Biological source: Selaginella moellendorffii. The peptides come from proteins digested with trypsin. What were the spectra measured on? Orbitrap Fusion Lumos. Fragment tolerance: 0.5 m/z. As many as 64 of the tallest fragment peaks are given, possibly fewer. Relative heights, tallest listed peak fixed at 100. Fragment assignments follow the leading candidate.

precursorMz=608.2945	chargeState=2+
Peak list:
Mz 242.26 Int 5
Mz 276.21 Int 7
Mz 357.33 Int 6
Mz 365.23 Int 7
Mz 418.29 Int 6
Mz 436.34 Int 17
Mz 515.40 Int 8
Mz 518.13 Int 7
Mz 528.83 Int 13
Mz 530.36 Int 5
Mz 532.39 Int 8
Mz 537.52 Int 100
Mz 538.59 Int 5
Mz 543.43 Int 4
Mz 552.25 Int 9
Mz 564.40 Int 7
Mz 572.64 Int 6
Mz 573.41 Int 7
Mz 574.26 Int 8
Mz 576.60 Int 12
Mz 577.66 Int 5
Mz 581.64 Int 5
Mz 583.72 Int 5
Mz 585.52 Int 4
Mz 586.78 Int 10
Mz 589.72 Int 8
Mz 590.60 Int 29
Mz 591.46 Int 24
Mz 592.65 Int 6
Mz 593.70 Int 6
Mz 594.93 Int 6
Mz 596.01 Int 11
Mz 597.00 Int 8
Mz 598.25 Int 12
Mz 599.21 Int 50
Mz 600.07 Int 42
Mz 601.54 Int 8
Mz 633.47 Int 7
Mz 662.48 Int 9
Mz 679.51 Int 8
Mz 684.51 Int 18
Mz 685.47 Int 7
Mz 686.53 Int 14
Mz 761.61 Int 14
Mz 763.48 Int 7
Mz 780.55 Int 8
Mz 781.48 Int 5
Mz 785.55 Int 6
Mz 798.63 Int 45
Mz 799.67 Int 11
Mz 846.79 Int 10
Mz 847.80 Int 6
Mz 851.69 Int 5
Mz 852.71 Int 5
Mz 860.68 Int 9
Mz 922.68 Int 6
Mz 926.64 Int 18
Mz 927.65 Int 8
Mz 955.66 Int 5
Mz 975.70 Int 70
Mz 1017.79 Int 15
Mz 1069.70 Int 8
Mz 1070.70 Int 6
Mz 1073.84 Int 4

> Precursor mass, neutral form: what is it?
1214.574 Da, obtained as 2 × (m/z − 1.00728).

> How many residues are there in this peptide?
11 amino acid residues.

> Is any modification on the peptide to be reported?
Yes, this peptide has oxidation on M10.

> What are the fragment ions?
y3 (365.23), y4 (436.34), y5 (537.52), y6 (684.51), y7 (798.63), y8 (926.64), b5 (532.39), b6 (679.51), b8 (851.69), b9 (922.68), b10 (1069.70), y2-18 (276.21), b5-17 (515.40), b6-17 (662.48), b7-17 (763.48), prec-18^2 (599.21), y5 isotope (538.59), y6 isotope (685.47), y7 isotope (799.67), y8 isotope (927.65), b10 isotope (1070.70)

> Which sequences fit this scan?
AAFQNFTAAM(ox)K
Match confidence: near certain

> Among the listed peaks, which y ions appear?
y3, y4, y5, y6, y7 and y8.

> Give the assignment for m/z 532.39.
At m/z 532.39 the ion is b5, which denotes the first 5 residues (AAFQN), charge 1+.

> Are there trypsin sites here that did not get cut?
No.